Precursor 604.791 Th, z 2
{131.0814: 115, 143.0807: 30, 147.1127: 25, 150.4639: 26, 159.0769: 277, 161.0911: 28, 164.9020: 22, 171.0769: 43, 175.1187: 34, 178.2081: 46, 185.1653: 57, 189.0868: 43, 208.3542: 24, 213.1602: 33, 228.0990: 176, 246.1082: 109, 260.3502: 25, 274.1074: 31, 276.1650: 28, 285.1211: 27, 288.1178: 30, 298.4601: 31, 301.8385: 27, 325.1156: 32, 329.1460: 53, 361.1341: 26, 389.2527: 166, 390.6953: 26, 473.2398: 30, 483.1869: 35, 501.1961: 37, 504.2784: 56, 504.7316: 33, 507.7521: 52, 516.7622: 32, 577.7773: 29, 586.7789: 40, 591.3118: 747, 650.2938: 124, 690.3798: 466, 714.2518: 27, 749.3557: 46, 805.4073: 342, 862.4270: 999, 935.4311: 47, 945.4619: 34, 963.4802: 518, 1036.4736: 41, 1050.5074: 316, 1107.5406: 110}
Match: TGSTGDVSDLTR (99%)
PTMs: none | Formula: C47H81N15O22 | Theoretical neutral mass: 1207.5681 Da | Share of listed intensity explained: 83% | Bonds covered: 11 of 11 | Observed mass: 1207.567 Da
Identified fragments:
- a2, 131.0814
- b2, 159.0769
- int(ST-CO), 161.0911
- int(ST-H2O), 171.0769
- y1, 175.1187
- int(ST), 189.0868
- b3-H2O, 228.0990
- b3, 246.1082
- y2, 276.1650
- b4-H2O, 329.1460
- int(STGD), 361.1341
- y3, 389.2527
- y9-H2O++, 473.2398
- b6-H2O, 501.1961
- y4, 504.2784
- y5, 591.3118
- y6, 690.3798
- y7, 805.4073
- y8, 862.4270
- y9-H2O, 945.4619
- y9, 963.4802
- y10, 1050.5074
- y11, 1107.5406

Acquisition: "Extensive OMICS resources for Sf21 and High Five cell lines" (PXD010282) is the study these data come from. The study covers Spodoptera frugiperda and Trichoplusia ni. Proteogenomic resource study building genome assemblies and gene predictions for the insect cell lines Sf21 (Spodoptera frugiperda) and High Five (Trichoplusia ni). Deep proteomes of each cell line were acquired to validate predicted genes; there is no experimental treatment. Recorded for this sample: strain: High Five; material: cells; extract: tryptic peptides, high pH reversed-phase prefractionated; method: MaxQuant Andromeda peak list, HCD FTMS. Protein cleavage by trypsin. Fragments with a clear isotope pattern were recalculated as singly charged ions.